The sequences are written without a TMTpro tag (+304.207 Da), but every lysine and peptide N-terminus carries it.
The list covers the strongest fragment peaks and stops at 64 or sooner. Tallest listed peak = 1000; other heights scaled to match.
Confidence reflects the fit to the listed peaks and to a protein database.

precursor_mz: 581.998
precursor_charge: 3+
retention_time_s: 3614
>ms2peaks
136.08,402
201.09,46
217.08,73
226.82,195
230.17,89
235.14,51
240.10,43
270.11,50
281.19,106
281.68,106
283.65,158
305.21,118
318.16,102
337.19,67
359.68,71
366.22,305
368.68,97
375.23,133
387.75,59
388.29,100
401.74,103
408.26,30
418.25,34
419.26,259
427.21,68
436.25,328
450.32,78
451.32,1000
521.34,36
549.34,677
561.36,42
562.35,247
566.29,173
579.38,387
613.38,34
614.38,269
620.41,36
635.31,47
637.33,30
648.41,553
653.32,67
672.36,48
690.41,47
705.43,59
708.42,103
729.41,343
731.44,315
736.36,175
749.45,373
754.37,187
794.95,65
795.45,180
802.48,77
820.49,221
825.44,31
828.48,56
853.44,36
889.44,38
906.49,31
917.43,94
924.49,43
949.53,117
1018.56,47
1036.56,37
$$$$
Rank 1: MLVTAESEQK, 99%
Chemical formula: C63[13C]14H132N14[15N]4O24S | Calculated mass: 1742.9734 Da | Bonds covered: 9 of 9 | Neutral mass: 1742.972 Da | Termini: one end was not made by the enzyme | Order not shown by the fragments: none
Ion assignments: int AE 201.09 | int ES 217.08 | y2-NH3++ 281.68 | intact tag 305.21 | a1 408.26 | b1 436.25 | y1 451.32 | a2 521.34 | b2 549.34 | y2-H2O 561.36 | y2-NH3 562.35 | y2 579.38 | a3 620.41 | b3 648.41 | y3-H2O 690.41 | y3 708.42 | b4-H2O 731.44 | b4 749.45 | y4 795.45 | b5-H2O 802.48 | b5 820.49 | y5-H2O 906.49 | y5 924.49 | b6 949.53 | b7-H2O 1018.56 | b7 1036.56

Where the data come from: Enzymatic digestion was performed using trypsin. The instrument in this experiment was Orbitrap Fusion Lumos.